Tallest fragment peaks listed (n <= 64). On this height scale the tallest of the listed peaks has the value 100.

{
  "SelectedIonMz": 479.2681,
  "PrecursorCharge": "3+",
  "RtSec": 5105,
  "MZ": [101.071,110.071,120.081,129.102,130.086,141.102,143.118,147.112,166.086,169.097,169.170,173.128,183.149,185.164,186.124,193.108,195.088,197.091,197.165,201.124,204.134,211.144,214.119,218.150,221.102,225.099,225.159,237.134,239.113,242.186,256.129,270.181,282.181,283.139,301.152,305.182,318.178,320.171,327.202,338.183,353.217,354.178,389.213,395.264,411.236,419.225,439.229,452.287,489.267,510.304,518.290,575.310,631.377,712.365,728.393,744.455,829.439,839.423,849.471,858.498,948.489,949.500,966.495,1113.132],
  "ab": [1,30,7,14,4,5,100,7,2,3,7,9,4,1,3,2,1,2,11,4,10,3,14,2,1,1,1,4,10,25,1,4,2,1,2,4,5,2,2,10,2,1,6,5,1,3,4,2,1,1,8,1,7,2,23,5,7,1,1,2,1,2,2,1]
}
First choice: [Carbamidomethyl]-LVTVHTPIEANGK (prob. 75%)
Measured neutral mass: 1434.782 Da
Fragment annotation:
| m/z | ion |
|---|---|
| 110.07 | immonium H |
| 129.10 | y1-H2O |
| 130.09 | y1-NH3 |
| 143.12 | a1 |
| 147.11 | y1 |
| 173.13 | internal VT-CO |
| 183.15 | internal PI-CO |
| 186.12 | y2-H2O |
| 201.12 | internal VT |
| 204.13 | y2 |
| 211.14 | internal PI |
| 221.10 | internal HT-H2O |
| 237.13 | internal VH |
| 239.11 | internal HT |
| 242.19 | a2 |
| 270.18 | b2 |
| 301.15 | y3-NH3 |
| 318.18 | y3 |
| 320.17 | internal TVH-H2O |
| 338.18 | internal TVH |
| 353.22 | b3-H2O |
| 389.21 | y4 |
| 439.23 | internal TVHT |
| 452.29 | b4-H2O |
| 728.39 | y7 |
| 829.44 | y8 |
| 948.49 | y9-H2O |
| 966.50 | y9 |

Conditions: Recorded for this sample: organism: Helicobacter pylori. Digestion enzyme: trypsin.